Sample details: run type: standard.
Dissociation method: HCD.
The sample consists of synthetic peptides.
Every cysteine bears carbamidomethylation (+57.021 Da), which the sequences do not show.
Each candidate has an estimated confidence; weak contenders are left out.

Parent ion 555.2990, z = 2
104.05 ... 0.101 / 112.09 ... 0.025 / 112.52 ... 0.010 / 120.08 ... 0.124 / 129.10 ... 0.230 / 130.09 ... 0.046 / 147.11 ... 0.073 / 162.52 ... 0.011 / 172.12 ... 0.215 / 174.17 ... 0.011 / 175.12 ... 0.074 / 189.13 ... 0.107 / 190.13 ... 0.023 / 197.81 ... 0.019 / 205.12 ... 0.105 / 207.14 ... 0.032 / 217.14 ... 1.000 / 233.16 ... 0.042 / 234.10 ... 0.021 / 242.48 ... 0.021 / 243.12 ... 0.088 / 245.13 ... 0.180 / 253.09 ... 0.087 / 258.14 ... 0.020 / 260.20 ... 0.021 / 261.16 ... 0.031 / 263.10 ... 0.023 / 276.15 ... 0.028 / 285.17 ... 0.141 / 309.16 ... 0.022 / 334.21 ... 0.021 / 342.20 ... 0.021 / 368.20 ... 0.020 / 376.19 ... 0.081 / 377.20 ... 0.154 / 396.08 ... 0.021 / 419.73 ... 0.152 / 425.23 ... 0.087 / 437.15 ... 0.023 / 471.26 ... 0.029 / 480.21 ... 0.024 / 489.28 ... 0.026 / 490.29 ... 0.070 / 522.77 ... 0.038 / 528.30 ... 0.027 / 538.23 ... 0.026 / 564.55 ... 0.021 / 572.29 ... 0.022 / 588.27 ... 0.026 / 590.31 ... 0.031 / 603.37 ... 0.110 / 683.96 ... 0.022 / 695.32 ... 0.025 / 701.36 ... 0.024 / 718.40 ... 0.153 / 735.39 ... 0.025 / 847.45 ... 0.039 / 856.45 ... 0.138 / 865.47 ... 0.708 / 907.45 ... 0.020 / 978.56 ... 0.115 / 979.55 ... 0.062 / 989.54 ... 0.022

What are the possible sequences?
MIFDLLTEK
Probability correct: 0.99

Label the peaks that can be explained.
imm(M) 104.05
imm(F) 120.08
y1-18 129.10
y1-17 130.09
y1 147.11
a2 217.14
internal IF-28 233.16
b2 245.13
y2-18 258.14
internal IF 261.16
internal FD 263.10
y2 276.15
internal DLL 342.20
internal IFD 376.19
y3 377.20
y4 490.29
y5 603.37
y6 718.40
y7-18 847.45
y7 865.47
y8 978.56

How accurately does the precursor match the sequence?
The m/z calculates to 555.2992, so the error is -0.3 ppm.